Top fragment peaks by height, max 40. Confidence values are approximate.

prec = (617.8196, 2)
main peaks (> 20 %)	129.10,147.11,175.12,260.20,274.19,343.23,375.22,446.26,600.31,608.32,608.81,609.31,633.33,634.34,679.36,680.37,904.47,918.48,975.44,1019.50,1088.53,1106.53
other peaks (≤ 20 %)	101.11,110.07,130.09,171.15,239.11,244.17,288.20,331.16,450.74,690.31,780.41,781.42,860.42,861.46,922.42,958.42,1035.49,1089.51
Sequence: KSDGSTNVADLK, probability 0.99
Elemental formula: C50H87N15O21; Intensity explained: 60%; Cleavages seen: 8 of 11; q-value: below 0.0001; Source protein: Lipoprotein (Celly_2340, F0RGV5); Protein positions: 293-304; Organism: Cellulophaga lytica; Measured neutral mass: 1233.625 Da
Annotated peaks: 101.11 a1, 129.10 y1-H2O, 130.09 y1-NH3, 147.11 y1, 260.20 y2, 331.16 b3, 375.22 y3, 446.26 y4, 608.81 p-H2O(2+), 609.31 p-NH3(2+), 690.31 b7, 860.42 b9, 904.47 y9, 958.42 b10-NH3, 975.44 b10, 1019.50 y10, 1088.53 b11, 1089.51 y11-NH3, 1106.53 y11

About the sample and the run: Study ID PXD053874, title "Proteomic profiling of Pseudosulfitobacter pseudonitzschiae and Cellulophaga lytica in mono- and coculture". The study covers Cellulophaga lytica and Pseudosulfitobacter pseudonitzschiae. Sample conditions: material: cells from agar colonies; medium: RMAR agar (1.2% agar). Proteins were subjected to digestion with trypsin. How were the spectra acquired? On Orbitrap Exploris 480, using HCD.